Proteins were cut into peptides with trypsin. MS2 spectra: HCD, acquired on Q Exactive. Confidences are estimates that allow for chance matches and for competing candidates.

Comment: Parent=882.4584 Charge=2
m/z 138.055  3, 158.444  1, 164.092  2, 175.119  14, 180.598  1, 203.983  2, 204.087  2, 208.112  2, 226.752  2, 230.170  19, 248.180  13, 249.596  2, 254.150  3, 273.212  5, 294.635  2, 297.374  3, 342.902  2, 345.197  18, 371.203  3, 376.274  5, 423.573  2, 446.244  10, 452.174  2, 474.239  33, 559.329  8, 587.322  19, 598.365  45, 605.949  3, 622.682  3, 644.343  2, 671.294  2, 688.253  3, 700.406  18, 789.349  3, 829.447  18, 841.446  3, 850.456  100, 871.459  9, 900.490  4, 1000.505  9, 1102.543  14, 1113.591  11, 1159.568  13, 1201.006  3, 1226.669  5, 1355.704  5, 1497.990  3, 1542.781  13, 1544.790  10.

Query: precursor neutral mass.
1762.902 Da, from (m/z − 1.00728) × 2.

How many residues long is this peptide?
14 residues.

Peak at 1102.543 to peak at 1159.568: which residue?
Here the gap is 57.025, a match for glycine (G) with its residue mass of 57.021.

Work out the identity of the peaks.
175.119 -> y1 | 230.170 -> tag ion | 345.197 -> b1 | 446.244 -> a2 | 474.239 -> b2 | 559.329 -> a3 | 587.322 -> b3 | 598.365 -> y6-CH4SO | 700.406 -> b4 | 829.447 -> b5 | 850.456 -> precursor-CH4SO^2 | 871.459 -> y9-CH4SO | 900.490 -> b6 | 1000.505 -> y10-CH4SO | 1102.543 -> b8 | 1113.591 -> y11-CH4SO | 1159.568 -> b9 | 1226.669 -> y12-CH4SO

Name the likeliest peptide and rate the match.
1. [+229.1629]-DEILEASDGIM[+15.9949]VAR (0.99)

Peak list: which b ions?
b1, b2, b3, b4, b5, b6, b8 and b9.

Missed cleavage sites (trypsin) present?
No.

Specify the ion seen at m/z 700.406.
m/z 700.406, ion b4, the first 4 residues (DEIL), charge 1+.

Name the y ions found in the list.
y1.